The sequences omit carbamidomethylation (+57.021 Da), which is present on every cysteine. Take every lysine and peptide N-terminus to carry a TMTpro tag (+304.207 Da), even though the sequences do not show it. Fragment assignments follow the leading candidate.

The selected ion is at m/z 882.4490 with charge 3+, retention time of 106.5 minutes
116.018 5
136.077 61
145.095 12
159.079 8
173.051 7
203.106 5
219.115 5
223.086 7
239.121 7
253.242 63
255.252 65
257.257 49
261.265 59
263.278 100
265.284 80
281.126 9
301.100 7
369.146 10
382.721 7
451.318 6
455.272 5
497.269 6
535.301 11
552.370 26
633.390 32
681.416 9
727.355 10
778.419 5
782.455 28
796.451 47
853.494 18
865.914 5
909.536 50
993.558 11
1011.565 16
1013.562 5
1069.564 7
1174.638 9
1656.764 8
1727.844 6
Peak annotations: imm. Y (136.077); y4-H2O^2 (382.721); y1 (451.318); y2 (552.370); b3 (633.390); y3 (681.416); y4 (782.455); b4 (796.451); y5 (853.494); b5 (909.536); y7-H2O (993.558); y7 (1011.565); b6 (1069.564); y8 (1174.638)
Candidate: NTLYLCGTDEYGTATETK, 99%
PTMs: only the fixed ones; Chemical formula: C102[13C]14H183N23[15N]4O40S; Bonds covered: 11 of 17; Taxon: Cricetulus griseus; Neutral mass: 2644.325 Da

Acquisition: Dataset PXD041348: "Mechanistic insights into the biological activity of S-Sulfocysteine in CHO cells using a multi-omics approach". Material from Cricetulus griseus was analysed. Recorded for this sample: run type: fraction series; strain: CHO-K1 GS; material: cells; extract: tryptic peptides, high pH reversed-phase fraction; fraction: fraction 2. Proteolysis: trypsin. Acquired on timsTOF Pro.